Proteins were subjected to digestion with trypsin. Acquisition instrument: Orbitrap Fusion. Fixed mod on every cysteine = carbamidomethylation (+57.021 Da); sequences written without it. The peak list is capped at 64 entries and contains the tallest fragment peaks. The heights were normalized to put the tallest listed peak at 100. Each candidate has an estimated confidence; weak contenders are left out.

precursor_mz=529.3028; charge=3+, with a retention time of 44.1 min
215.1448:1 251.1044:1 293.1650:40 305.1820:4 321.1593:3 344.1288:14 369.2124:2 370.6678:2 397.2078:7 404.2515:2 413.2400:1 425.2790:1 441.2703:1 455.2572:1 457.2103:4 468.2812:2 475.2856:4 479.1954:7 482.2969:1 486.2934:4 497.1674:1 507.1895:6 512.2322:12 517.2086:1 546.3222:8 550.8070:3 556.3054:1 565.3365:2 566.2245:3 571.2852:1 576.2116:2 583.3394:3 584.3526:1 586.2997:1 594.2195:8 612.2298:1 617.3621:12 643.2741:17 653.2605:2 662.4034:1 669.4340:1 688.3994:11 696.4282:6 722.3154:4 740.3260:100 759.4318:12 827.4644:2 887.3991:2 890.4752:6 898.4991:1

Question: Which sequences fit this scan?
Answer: TLLASPIMAAAAAVTGK, probability 99%

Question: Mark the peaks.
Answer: 305.1820 -> y(3) | 369.2124 -> int. LASP | 404.2515 -> y(4) | 468.2812 -> b(5)-H2O | 475.2856 -> y(5) | 486.2934 -> b(5) | 546.3222 -> y(6) | 550.8070 -> y(12) 2+ | 565.3365 -> b(6)-H2O | 583.3394 -> b(6) | 617.3621 -> y(7) | 688.3994 -> y(8) | 696.4282 -> b(7) | 759.4318 -> y(9) | 827.4644 -> b(8) | 890.4752 -> y(10) | 898.4991 -> b(9)